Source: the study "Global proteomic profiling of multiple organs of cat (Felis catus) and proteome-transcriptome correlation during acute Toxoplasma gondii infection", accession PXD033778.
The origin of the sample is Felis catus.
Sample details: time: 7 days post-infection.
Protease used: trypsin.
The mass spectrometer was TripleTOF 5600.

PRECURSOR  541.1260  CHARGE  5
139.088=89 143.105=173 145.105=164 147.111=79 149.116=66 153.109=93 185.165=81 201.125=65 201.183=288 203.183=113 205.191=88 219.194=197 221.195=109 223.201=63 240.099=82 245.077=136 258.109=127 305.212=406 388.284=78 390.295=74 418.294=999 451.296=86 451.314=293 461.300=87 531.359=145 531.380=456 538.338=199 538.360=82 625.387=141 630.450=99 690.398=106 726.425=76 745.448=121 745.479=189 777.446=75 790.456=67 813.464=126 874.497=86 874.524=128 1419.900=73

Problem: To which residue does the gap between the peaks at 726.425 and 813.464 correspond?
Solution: The residue matching the gap of 87.039 is serine (S), residue mass 87.032.

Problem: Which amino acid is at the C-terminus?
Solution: The residue is lysine (K).

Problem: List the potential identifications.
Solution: (itraq8)-IIVDELK(itraq8)QEVISTSSK(itraq8) - secure

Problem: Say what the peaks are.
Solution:
201.125  internal IS
240.099  internal QE-H2O
245.077  internal DE
258.109  internal QE
305.212  intact tag
390.295  a1
418.294  b1
451.314  y1
531.380  b2
538.360  y2
625.387  y3
630.450  b3
726.425  y4
745.479  b4
813.464  y5
874.524  b5
1419.900  b7